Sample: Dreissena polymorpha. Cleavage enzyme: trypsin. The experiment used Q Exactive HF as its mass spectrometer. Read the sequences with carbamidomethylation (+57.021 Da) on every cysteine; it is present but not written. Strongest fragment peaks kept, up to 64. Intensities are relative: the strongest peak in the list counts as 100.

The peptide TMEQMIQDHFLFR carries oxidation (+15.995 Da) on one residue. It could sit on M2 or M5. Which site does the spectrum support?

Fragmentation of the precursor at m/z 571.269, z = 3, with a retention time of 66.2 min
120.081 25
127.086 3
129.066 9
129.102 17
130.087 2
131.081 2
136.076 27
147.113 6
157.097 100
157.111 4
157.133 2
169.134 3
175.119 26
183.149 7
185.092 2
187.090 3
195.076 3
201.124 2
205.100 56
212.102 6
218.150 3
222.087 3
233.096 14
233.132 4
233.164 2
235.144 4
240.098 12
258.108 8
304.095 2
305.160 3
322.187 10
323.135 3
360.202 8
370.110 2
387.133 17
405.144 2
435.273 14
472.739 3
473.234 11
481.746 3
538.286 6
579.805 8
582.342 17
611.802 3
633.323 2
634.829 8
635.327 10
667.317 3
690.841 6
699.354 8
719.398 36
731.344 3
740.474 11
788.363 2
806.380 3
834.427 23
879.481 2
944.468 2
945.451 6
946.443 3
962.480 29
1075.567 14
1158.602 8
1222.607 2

The evidence from b2 at 233.096, y9(2+) at 611.802 and y9 at 1222.607 fits M5 and not M2. The modification is assigned to M5: TMEQM[+15.9949]IQDHFLFR.

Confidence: 0.99
Explained peaks: imm(F) (120.081); y1 (175.119); a2 (205.100); b2 (233.096); EQ-H2O internal (240.098); EQ internal (258.108); y2-NH3 (305.160); y2 (322.187); y5(2+) (360.202); EQM[+15.9949]-H2O internal (387.133); EQM[+15.9949] internal (405.144); y3 (435.273); y7-H2O(2+) (472.739); y7-NH3(2+) (473.234); y7(2+) (481.746); y8(2+) (538.286); y9-CH4SO(2+) (579.805); y4 (582.342); y9(2+) (611.802); y10-NH3(2+) (667.317); y5 (719.398); y11-H2O(2+) (731.344); y6 (834.427); y7-H2O (944.468); y7-NH3 (945.451); y7 (962.480); y8 (1075.567); y9-CH4SO (1158.602); y9 (1222.607)